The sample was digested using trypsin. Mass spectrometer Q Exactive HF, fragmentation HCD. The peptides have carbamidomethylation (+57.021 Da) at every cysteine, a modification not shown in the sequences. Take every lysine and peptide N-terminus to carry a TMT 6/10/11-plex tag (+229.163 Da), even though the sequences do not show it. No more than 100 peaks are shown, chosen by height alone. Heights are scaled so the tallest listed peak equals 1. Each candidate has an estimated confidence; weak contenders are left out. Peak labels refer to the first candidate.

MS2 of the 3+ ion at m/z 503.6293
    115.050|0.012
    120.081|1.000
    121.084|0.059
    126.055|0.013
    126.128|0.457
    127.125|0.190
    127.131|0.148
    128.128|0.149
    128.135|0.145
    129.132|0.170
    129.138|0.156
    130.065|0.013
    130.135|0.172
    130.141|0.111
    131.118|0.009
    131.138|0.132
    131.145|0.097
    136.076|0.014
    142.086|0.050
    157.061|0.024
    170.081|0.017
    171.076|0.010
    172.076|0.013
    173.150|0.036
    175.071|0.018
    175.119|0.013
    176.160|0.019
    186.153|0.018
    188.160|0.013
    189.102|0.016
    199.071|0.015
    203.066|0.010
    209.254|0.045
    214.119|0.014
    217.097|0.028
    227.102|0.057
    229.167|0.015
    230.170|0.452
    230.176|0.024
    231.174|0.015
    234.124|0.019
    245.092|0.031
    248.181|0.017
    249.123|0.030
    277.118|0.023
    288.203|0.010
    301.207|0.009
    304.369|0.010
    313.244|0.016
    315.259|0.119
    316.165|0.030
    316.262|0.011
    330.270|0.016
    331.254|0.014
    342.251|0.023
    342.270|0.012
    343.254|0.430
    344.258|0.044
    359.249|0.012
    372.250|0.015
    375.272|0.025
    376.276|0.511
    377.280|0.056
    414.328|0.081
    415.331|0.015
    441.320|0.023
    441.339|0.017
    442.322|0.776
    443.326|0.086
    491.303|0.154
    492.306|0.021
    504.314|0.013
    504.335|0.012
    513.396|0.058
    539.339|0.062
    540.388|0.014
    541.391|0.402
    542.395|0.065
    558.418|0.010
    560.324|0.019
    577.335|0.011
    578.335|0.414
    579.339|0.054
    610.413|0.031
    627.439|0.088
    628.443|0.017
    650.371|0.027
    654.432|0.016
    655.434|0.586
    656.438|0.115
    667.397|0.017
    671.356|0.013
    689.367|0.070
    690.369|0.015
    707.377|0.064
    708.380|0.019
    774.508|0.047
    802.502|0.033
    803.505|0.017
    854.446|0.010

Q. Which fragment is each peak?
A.
m/z 376.276: y1 +K
m/z 491.303: y2 +D
m/z 578.335: y3 +S
m/z 707.377: y4 +E
m/z 854.446: y5 +F
m/z 343.254: b1 +L
m/z 442.322: b2 +V
m/z 541.391: b3 +V
m/z 655.434: b4 +N
m/z 802.502: b5 +F
m/z 359.249: y1-NH3
m/z 560.324: y3-H2O
m/z 689.367: y4-H2O
m/z 315.259: a1
m/z 414.328: a2
m/z 513.396: a3
m/z 627.439: a4
m/z 774.508: a5
m/z 175.071: int(SD-CO)
m/z 203.066: int(SD)
m/z 214.119: int(VN)
m/z 249.123: int(FE-CO)
m/z 277.118: int(FE)
m/z 120.081: immonium F
m/z 230.170: intact tag
m/z 126.128: reporter ion
m/z 127.125: reporter ion
m/z 127.131: reporter ion
m/z 128.128: reporter ion
m/z 128.135: reporter ion
m/z 129.132: reporter ion
m/z 129.138: reporter ion
m/z 130.135: reporter ion
m/z 130.141: reporter ion
m/z 131.138: reporter ion
m/z 131.145: reporter ion
m/z 121.084: immonium F 13C
m/z 231.174: intact tag 13C
m/z 316.262: a1 13C
m/z 344.258: b1 13C
m/z 377.280: y1 13C
m/z 415.331: a2 13C
m/z 443.326: b2 13C
m/z 492.306: y2 13C
m/z 542.395: b3 13C
m/z 579.339: y3 13C
m/z 628.443: a4 13C
m/z 656.438: b4 13C
m/z 690.369: y4-H2O 13C
m/z 708.380: y4 13C
m/z 803.505: b5 13C

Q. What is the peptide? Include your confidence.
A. LVVNFESDK
Estimated probability: 99%

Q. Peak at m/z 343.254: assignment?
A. Peak m/z 343.254 -> b1: the first residue (L), charge 1+.

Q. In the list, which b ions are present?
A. b1, b2, b3, b4 and b5.

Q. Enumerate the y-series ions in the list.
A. y1, y2, y3, y4 and y5.

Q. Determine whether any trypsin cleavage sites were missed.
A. No, none.